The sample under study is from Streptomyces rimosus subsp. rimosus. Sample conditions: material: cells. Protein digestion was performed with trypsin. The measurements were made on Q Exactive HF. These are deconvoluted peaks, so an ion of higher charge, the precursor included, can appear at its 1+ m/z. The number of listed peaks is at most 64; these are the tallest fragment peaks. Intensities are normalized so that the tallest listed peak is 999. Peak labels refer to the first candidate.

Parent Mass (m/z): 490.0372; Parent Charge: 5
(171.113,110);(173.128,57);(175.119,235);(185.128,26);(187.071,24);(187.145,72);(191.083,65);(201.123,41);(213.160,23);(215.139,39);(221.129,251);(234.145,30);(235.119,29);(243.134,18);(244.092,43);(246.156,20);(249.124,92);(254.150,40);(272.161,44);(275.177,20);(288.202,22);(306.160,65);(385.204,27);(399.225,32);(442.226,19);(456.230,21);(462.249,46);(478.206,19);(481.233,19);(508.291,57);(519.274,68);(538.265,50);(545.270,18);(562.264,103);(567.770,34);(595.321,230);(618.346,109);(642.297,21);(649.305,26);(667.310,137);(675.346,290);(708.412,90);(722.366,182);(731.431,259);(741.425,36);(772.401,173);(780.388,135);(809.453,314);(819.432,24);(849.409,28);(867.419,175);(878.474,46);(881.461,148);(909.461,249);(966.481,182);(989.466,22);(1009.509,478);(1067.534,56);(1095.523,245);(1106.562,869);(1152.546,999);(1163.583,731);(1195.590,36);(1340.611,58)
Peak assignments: y1 +R at 175.119; y2 +M at 306.160; y4 +GV at 462.249; y6 +PY at 722.366; y7 +R at 878.474; y8 +M at 1009.509; y9 +P at 1106.562; y10 +G at 1163.583; b4 at 562.264; b5 +L at 675.346; b6 +P at 772.401; b7 +H at 909.461; b8 +G at 966.481; b9 +E at 1095.523; b10 +G at 1152.546; b11++ +M at 642.297; b12 +G at 1340.611; y9-NH3++ at 545.270; b10-H2O++ at 567.770; a7 at 881.461; a9 at 1067.534; internal GE at 187.071; internal EL-CO at 215.139; internal PH at 235.119; internal EL at 243.134; internal GEG at 244.092; internal PMR at 385.204; internal GPMR at 442.226; internal PHGEG at 478.206
Plausible peptides:
1) FREELPHGEGMGPMRPYGVMR 0.99
Mods: none
Error: -0.3 ppm
Bond coverage: 15 of 20
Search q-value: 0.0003
From protein: Pentachlorophenol 4-monooxygenase (pcpB4, A0ABY3YST9)
Protein positions: 185-205
Taxon: Streptomyces rimosus
Neutral mass: 2445.150 Da
Residues the ladder does not order: F1-E4, P16-Y17, G18-V19